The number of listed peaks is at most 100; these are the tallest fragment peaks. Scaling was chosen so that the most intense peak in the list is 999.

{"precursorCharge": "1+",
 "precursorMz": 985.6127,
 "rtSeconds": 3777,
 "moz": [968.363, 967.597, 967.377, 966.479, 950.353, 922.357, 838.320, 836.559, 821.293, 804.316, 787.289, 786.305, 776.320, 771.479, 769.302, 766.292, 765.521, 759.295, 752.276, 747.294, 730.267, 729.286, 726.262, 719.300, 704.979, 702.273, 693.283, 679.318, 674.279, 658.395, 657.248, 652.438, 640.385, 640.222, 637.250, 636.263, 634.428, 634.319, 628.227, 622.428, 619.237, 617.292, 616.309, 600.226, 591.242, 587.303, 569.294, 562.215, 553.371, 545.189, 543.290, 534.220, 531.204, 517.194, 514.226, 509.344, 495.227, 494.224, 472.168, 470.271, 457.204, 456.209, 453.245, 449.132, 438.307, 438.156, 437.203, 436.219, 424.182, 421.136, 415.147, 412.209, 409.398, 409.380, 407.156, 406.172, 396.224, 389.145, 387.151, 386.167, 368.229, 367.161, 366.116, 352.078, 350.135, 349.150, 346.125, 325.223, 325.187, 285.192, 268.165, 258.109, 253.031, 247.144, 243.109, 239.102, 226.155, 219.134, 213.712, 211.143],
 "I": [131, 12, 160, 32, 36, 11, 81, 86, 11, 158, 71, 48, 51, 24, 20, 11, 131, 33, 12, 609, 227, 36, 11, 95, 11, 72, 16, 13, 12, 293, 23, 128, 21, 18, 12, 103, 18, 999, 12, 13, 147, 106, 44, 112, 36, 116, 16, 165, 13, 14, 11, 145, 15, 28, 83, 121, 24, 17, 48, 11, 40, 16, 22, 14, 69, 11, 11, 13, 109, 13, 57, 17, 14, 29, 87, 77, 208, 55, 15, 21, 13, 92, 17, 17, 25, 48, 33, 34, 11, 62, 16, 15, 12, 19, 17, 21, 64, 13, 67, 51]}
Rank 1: TIIPKVLAM (probable, 90%)
Molecular formula: C46H84N10O11S; Calculated mass: 984.6042 Da; Explained intensity: 11%; Bond coverage: 6 of 8; Species: Homo sapiens; Residues whose order the peaks leave open: T1-I2, P4-K5
Peak annotations: [(553.371, "b5"), (634.428, "b6-H2O"), (652.438, "b6"), (658.395, "y6"), (765.521, "b7"), (771.479, "y7"), (836.559, "b8"), (967.597, "p-H2O")]

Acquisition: Species in the dataset: Homo sapiens and Human immunodeficiency virus 1. Sample details: strain: CD4.221-C*12:02; material: B lymphoblastoid cells; treatment: HIV-1 NL4-3 PolV472A infection; genotype: virus Pol V472A mutant; time: 3 days post infection; extract: HLA class I peptides (W6/32 immunoprecipitation); fraction: odd fraction pool. Take into account that no protease digestion was applied to these peptides. Acquired on Q Exactive HF.